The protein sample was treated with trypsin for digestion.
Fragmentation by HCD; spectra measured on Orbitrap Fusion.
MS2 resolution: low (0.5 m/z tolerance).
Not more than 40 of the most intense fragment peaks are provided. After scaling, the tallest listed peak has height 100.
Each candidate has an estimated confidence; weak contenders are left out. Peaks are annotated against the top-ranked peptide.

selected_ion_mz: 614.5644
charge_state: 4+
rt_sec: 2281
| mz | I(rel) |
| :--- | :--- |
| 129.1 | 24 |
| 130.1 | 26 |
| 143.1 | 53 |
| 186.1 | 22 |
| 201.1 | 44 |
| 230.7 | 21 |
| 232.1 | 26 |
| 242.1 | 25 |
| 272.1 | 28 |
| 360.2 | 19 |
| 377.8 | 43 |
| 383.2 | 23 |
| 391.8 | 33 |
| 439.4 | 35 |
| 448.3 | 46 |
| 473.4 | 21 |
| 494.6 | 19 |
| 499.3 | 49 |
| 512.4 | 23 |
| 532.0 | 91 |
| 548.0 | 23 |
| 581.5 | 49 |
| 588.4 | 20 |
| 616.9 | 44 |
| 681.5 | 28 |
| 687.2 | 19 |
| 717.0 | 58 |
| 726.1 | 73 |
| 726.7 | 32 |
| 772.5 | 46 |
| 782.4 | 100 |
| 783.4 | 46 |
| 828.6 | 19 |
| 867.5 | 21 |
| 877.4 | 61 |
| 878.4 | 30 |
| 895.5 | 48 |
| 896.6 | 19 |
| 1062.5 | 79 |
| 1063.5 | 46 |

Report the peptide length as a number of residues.
Length: 23 residues.

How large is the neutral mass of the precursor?
With 1.00728 as the proton mass, (m/z − 1.00728) × 4 = 2454.228 Da.

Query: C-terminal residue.
Arginine (R).

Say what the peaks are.
232.1 -> y2 +GR; 360.2 -> y3 +K; 473.4 -> y4 +I; 588.4 -> y5 +D; 877.4 -> y8 +SSD; 1062.5 -> y10 +GQ; 532.0 -> y10++; 581.5 -> y11++ +V; 616.9 -> y12++ +A; 681.5 -> y13++ +E; 717.0 -> y14++ +A; 499.3 -> b5; 782.4 -> b7 +PW; 391.8 -> b7++; 895.5 -> b8 +L; 448.3 -> b8++; 512.4 -> b9++ +Q; 548.0 -> b10++ +A; 726.1 -> b14++; 828.6 -> y16-H2O++; 867.5 -> a8; 783.4 -> b7 isotope; 896.6 -> b8 isotope; 1063.5 -> y10 isotope

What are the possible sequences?
SRTPGPWLQAEAVGQSSDDIKGR
Probability: 99%

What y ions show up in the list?
y2, y3, y4, y5, y8, y10, y11, y12, y13 and y14.

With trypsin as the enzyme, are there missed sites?
Yes, 2: after R2 and K21.